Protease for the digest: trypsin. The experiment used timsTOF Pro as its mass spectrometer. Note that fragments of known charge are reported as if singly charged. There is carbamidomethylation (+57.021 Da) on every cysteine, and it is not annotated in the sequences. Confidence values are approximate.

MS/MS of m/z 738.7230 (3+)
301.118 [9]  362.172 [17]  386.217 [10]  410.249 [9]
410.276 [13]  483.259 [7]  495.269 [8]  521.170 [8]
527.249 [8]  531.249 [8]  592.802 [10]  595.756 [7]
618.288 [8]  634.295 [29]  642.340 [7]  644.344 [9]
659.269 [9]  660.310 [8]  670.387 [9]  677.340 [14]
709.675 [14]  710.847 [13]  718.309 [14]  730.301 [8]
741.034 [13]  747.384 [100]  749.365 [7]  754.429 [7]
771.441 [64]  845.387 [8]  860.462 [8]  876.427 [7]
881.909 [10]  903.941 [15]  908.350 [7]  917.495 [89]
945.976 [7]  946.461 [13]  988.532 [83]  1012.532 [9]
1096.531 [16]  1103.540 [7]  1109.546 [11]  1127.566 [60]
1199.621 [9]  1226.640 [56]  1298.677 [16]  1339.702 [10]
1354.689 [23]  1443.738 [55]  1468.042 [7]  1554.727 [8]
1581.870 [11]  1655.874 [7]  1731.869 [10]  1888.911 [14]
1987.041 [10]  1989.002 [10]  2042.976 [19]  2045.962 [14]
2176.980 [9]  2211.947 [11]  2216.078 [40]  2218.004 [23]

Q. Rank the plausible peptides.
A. KPALPYTPGSDVAGIIESVGDK, probability 99%

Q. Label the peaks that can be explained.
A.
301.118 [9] [?]  362.172 [17] [?]  386.217 [10] [b7^2]  410.249 [9] [?]
410.276 [13] [b4]  483.259 [7] [?]  495.269 [8] [?]  521.170 [8] [?]
527.249 [8] [?]  531.249 [8] [?]  592.802 [10] [y12-18^2]  595.756 [7] [?]
618.288 [8] [?]  634.295 [29] [y6]  642.340 [7] [?]  644.344 [9] [?]
659.269 [9] [?]  660.310 [8] [?]  670.387 [9] [b6]  677.340 [14] [?]
709.675 [14] [?]  710.847 [13] [?]  718.309 [14] [?]  730.301 [8] [?]
741.034 [13] [?]  747.384 [100] [y7]  749.365 [7] [?]  754.429 [7] [?]
771.441 [64] [b7]  845.387 [8] [?]  860.462 [8] [y8]  876.427 [7] [?]
881.909 [10] [?]  903.941 [15] [?]  908.350 [7] [?]  917.495 [89] [y9]
945.976 [7] [?]  946.461 [13] [?]  988.532 [83] [y10]  1012.532 [9] [b10]
1096.531 [16] [?]  1103.540 [7] [?]  1109.546 [11] [b11-18]  1127.566 [60] [b11]
1199.621 [9] [?]  1226.640 [56] [b12]  1298.677 [16] [?]  1339.702 [10] [?]
1354.689 [23] [b14]  1443.738 [55] [y15]  1468.042 [7] [?]  1554.727 [8] [?]
1581.870 [11] [?]  1655.874 [7] [?]  1731.869 [10] [?]  1888.911 [14] [?]
1987.041 [10] [?]  1989.002 [10] [y20]  2042.976 [19] [?]  2045.962 [14] [?]
2176.980 [9] [?]  2211.947 [11] [?]  2216.078 [40] [?]  2218.004 [23] [?]

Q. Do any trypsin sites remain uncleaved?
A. It has none.